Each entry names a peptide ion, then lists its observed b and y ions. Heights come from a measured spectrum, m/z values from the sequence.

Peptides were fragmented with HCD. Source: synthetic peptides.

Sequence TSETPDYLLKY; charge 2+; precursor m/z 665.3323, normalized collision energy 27
182.081 10 y1
189.087 40 b2
310.176 36 y2
318.130 24 b3
419.177 22 b4
423.260 10 y3
456.247 16 y7^2+
506.771 6 y8^2+
536.344 7 y4
614.808 2 y10^2+
699.408 10 y5
794.320 2 b7
814.435 7 y6
907.404 5 b8
911.487 100 y7
1012.535 43 y8
1020.488 7 b9
1141.578 35 y9
1148.583 1 b10
1228.610 9 y10

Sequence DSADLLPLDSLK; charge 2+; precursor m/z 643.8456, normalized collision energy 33
147.113 8 y1
203.066 22 b2
260.197 4 y2
274.103 11 b3
336.700 1 y6^2+
347.229 9 y3
389.130 29 b4
462.256 8 y4
502.214 16 b5
575.340 3 y5
615.298 2 b6
672.393 100 y6
785.477 37 y7
898.561 17 y8
1013.588 17 y9
1084.625 6 y10

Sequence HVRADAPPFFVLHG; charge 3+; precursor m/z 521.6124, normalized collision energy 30
213.098 53 y2
237.135 2 b2
290.154 56 b5^2+
325.672 44 b6^2+
326.182 26 y3
360.197 6 y6^2+
374.198 100 b7^2+
408.724 13 y7^2+
422.725 16 b8^2+
425.251 8 y4
457.250 33 y8^2+
496.259 32 b9^2+
569.793 49 b10^2+
572.319 14 y5
579.300 20 b5
619.327 29 b11^2+
650.337 72 b6
663.851 4 y12^2+
675.870 4 b12^2+
713.385 12 y13^2+
719.388 13 y6
816.440 33 y7
913.493 6 y8
984.530 3 y9
991.511 10 b9
1138.579 6 b10

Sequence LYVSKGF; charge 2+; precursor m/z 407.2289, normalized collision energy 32
166.086 64 y1
223.108 4 y2
277.155 28 b2
351.203 100 y3
438.235 97 y4
537.303 79 y5
700.366 27 y6